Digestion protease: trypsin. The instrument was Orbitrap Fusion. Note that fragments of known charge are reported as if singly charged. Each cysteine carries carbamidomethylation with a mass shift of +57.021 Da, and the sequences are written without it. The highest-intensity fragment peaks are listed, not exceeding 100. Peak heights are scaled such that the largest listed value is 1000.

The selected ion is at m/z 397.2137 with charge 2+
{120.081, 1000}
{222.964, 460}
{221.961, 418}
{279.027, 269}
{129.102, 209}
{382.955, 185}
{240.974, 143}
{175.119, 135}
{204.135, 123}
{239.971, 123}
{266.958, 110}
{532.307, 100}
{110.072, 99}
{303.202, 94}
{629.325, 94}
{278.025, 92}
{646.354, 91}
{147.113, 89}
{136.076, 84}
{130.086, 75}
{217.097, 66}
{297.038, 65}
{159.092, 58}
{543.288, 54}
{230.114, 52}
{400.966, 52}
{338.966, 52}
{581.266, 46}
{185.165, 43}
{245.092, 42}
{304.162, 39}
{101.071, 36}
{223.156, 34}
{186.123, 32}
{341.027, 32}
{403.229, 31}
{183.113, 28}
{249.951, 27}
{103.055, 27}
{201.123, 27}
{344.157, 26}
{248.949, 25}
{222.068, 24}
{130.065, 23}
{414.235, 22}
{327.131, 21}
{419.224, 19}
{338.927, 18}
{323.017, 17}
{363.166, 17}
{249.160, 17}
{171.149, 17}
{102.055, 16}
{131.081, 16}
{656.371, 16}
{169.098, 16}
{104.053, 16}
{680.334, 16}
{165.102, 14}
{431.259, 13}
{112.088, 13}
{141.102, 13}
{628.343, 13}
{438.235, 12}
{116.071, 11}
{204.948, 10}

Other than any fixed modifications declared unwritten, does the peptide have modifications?
Modifications to report: none.

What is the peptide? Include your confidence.
FNTQVGK
Certainty: 0.99

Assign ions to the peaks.
immonium Q 101.071, immonium F 120.081, y1-H2O 129.102, y1-NH3 130.086, y1 147.113, y2-H2O 186.123, y2 204.135, b2-NH3 245.092, y3 303.202, internal-NTQ 344.157, b3 363.166, y4-NH3 414.235, y4 431.259, y5 532.307, y6-H2O 628.343, y6-NH3 629.325, y6 646.354

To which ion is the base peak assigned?
The peak at m/z 120.081 is assigned to immonium F, which represents the immonium ion of phenylalanine.

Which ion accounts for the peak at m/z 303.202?
The identity of the m/z 303.202 peak is y3: the last 3 residues (VGK), charge 1+.

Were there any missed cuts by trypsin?
No, none.

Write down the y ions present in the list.
y1, y2, y3, y4, y5 and y6.